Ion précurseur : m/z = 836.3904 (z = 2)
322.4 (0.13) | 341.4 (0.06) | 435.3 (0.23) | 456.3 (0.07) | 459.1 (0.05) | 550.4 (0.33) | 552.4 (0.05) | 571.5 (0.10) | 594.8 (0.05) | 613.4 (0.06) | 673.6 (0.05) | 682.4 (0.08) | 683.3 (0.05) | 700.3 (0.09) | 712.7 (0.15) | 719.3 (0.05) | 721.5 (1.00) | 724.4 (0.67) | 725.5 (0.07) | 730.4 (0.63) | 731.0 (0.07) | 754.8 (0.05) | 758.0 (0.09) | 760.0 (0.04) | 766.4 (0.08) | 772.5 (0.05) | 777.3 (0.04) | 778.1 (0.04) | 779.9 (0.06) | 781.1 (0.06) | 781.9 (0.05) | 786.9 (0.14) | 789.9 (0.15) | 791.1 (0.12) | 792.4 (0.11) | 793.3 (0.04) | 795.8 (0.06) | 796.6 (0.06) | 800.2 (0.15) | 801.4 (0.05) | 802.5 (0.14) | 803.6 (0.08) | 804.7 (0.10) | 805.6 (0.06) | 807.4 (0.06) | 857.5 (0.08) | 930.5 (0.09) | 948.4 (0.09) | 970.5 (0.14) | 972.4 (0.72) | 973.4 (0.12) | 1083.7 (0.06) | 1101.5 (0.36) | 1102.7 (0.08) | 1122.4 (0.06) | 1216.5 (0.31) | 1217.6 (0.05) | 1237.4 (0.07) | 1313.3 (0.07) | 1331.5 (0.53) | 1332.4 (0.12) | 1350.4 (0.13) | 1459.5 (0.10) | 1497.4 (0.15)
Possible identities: {"VLQDDEFTC[+71.0371]DLFR": 0.90}
Elemental formula: C73H110N18O25S
Theoretical neutral mass: 1670.7610 Da
Matched intensity: 72%
Bonds covered: 11 of 12
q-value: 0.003
Protein match: Ryanodine receptor 2 (Ryr2, E9Q401)
Location: 3828-3840
Organism: Mus musculus
Observed mass: 1670.766 Da
Stretches of unproven order: F7-T8
Interpreted peaks: 322.4 = y2, 341.4 = b3, 435.3 = y3, 456.3 = b4, 550.4 = y4, 571.5 = b5, 682.4 = b6-H2O, 700.3 = b6, 721.5 = y11-H2O++, 724.4 = y5, 725.5 = y5 13C, 730.4 = y11++, 786.9 = y12++, 807.4 = y6-H2O, 930.5 = b8-H2O, 948.4 = b8, 972.4 = y7, 973.4 = y7 13C, 1101.5 = y8, 1102.7 = y8 13C, 1122.4 = b9, 1216.5 = y9, 1217.6 = y9 13C, 1237.4 = b10, 1331.5 = y10, 1332.4 = y10 13C, 1350.4 = b11, 1459.5 = y11, 1497.4 = b12

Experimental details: Biological source: Mus musculus. Recorded for this sample: material: heart ventricle lysate; treatment: anti-RyR2 antibody. The protein sample was treated with trypsin for digestion. Instrument used: LTQ Orbitrap Discovery. Fragmentation used: CID. Fragment m/z values are accurate only to about 0.5.